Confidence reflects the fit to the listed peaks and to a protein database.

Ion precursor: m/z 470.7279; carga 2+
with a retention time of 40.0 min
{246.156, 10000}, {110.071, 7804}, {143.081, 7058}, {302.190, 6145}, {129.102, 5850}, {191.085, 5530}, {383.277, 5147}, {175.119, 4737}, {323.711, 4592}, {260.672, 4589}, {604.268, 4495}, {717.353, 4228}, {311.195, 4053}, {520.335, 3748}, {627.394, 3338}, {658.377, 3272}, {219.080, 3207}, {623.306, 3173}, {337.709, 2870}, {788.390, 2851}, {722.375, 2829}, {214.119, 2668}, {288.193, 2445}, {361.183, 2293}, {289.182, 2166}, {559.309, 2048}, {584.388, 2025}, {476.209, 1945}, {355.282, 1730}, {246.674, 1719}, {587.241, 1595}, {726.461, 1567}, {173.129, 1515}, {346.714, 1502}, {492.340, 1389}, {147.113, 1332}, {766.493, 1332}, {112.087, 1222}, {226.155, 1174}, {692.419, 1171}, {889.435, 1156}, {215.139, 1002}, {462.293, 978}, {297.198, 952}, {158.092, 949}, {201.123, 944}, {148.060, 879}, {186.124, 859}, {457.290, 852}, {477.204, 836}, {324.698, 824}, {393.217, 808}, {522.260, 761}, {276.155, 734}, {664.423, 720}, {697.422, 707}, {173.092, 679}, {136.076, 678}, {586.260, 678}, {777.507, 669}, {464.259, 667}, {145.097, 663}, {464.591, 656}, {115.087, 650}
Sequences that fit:
1. SMVTEM(ox)VK (confidence 85%)
Theoretical neutral mass: 939.4405 Da
Error: +0.8 ppm
Share of listed intensity explained: 19%
Cleavages seen: 5 of 7
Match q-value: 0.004
Source protein: Fe-S cluster assembly scaffold protein NifU (nifU, A0A857DHR8)
Position in protein: 66-73
Taxon: Dehalobacter restrictus
Specificity: one end was not made by the enzyme
Order not fixed by the main ion series: S1-M2, M6-V7
Fragment assignments:
mz,ion
129.102,y1-H2O
147.113,y1
191.085,a2
219.080,b2
393.217,y3
522.260,y4
559.309,y5-CH4SO
623.306,y5
658.377,y6-CH4SO
722.375,y6

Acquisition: The proteins underwent trypsin digestion. The peptide ions were fragmented by HCD; the mass spectrometer was Orbitrap Exploris 480.